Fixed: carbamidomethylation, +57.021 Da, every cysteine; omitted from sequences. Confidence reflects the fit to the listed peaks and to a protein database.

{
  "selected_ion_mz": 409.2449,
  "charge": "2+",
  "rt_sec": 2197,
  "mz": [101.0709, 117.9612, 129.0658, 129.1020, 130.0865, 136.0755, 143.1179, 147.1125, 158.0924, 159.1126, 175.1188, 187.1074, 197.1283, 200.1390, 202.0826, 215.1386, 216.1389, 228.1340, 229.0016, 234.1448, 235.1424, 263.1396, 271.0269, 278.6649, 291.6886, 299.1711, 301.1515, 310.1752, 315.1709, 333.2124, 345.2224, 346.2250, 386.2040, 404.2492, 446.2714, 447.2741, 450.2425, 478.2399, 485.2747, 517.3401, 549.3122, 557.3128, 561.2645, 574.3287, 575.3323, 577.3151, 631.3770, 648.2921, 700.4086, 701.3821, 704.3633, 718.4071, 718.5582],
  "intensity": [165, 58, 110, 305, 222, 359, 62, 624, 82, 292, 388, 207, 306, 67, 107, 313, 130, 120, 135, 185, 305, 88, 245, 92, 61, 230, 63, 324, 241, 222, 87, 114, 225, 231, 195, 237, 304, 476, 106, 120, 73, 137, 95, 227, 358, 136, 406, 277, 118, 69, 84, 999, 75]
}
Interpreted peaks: [(147.1125, "y1"), (234.1448, "y2"), (333.2124, "y3"), (404.2492, "y4"), (517.3401, "y5"), (631.3770, "y6"), (718.4071, "y7"), (187.1074, "b2"), (301.1515, "b3"), (485.2747, "b5"), (129.1020, "y1-H2O"), (130.0865, "y1-NH3"), (701.3821, "y7-NH3"), (159.1126, "a2"), (299.1711, "internal NLA"), (386.2040, "internal SNLA")]
Putative IDs:
1) VSNLAVSK [90%]
PTMs: none; Formula: C35H64N10O12; Error: +5.8 ppm; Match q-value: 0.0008; Protein match: Meiotic sister-chromatid recombination protein 6, mitochondrial (MSC6, Q08818); Order taken from the database: none

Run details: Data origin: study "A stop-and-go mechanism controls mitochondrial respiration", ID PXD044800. Sample organism: Saccharomyces cerevisiae. Digestion of the proteins employed trypsin. Source instrument: Orbitrap Exploris 480.